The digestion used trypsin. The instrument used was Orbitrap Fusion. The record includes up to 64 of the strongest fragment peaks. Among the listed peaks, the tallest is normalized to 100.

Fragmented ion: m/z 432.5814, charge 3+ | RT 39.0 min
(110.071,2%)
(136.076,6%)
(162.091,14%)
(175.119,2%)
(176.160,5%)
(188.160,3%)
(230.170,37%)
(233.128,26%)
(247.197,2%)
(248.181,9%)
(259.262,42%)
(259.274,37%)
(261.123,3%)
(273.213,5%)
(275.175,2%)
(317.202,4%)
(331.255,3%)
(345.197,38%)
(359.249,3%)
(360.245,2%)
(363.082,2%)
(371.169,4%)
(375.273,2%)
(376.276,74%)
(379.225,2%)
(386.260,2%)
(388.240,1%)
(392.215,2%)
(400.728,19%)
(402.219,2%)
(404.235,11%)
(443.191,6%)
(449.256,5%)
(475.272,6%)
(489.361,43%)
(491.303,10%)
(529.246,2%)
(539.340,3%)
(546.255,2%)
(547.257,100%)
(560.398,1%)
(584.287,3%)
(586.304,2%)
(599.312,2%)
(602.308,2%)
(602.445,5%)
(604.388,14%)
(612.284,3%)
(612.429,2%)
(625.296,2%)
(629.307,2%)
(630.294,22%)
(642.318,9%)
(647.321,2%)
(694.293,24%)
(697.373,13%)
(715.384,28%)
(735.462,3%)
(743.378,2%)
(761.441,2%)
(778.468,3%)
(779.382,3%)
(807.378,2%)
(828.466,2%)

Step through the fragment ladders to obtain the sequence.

Precursor neutral mass is 1294.722 Da (m/z 432.5814, charge state 3+).

y series from the C-terminal end, starting value H2O + H+ (19.018):
y1 376.276: +357.258 = K(+229.16)
y2 489.361: +113.085 = L/I
y3 602.445: +113.084 = L/I
Final y -> MH+: 693.28 = a stretch of undetermined residues

The b series is read from the N-terminus and starts from a proton (1.007):
b1 317.202: +316.195 = S with the terminal +229.16
b3 547.257: +230.055 = perhaps D + D
b4 694.293: +147.036 = M(+15.99)
b5 807.378: +113.085 = L/I
Remainder from the last b ion to MH+ minus water: 470.34 = a gap that may be K(+229.16) + L/I (this step gives no order)

From these steps alone: [TMT6plex]-S[gap 230.055]M[Oxidation]LLK[TMT6plex]. Leu and Ile weigh the same, so both are written L.

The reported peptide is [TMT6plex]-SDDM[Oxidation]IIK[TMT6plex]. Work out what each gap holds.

230.055 Da is DD, whose residues add up to 230.054.
Calculated mass 1294.721 Da; observed 1294.722 Da.

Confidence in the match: 99%
Ion assignments:
m/z 376.28: y1
m/z 489.36: y2
m/z 602.45: y3
m/z 317.20: b1
m/z 547.26: b3
m/z 694.29: b4
m/z 807.38: b5
m/z 359.25: y1-NH3
m/z 529.25: b3-H2O
m/z 630.29: b4-CH4SO
m/z 743.38: b5-CH4SO
m/z 404.24: a2
m/z 779.38: a5
m/z 230.17: intact tag